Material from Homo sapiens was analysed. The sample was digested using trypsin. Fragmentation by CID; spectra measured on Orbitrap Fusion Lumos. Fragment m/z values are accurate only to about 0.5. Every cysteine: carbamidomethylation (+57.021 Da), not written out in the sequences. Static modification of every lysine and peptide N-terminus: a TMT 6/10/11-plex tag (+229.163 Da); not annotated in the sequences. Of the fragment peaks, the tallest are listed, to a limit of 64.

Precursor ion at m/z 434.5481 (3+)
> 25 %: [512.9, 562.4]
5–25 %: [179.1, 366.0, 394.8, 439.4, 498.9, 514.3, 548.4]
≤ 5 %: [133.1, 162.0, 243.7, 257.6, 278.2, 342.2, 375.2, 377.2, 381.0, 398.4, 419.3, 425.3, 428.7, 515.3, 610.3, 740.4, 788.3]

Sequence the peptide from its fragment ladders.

The uncharged mass of the precursor at m/z 434.5481 (3+) is 1300.622 Da.

Start at 19.018 (water plus a proton) and follow the y series from the C-terminus:
y1 179.1: +160.1 = C(+57.02)
y2 278.2: +99.1 = V
y3 425.3: +147.1 = F
Spacing between the final y ion and MH+: 876.3 = an open gap

b series, read from the N-terminus, beginning at a proton (1.007):
b1 377.2: +376.2 = F with the terminal +229.16
b2 514.3: +137.1 = H
b4 740.4: +226.1 = a gap (could be E + P, or L/I + L/I, in either order)

Given the precursor mass, the b ion at 740.4 and the y ion at 425.3 break bonds that are 136.9 apart: H

Together the steps give FH(226.1 Da)HFVC, with each open stretch written as its mass.

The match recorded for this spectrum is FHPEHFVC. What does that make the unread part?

226.1 = PE (calculated 226.095)
The whole peptide comes to 1300.623 Da, against 1300.622 measured.

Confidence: 0.99
Matched peaks: y1 179.1 | y2 278.2 | y3 425.3 | y6(2+) 394.8 | b1 377.2 | b2 514.3 | b4 740.4 | b5(2+) 439.4 | b6(2+) 512.9 | b7(2+) 562.4 | b2 iso1 515.3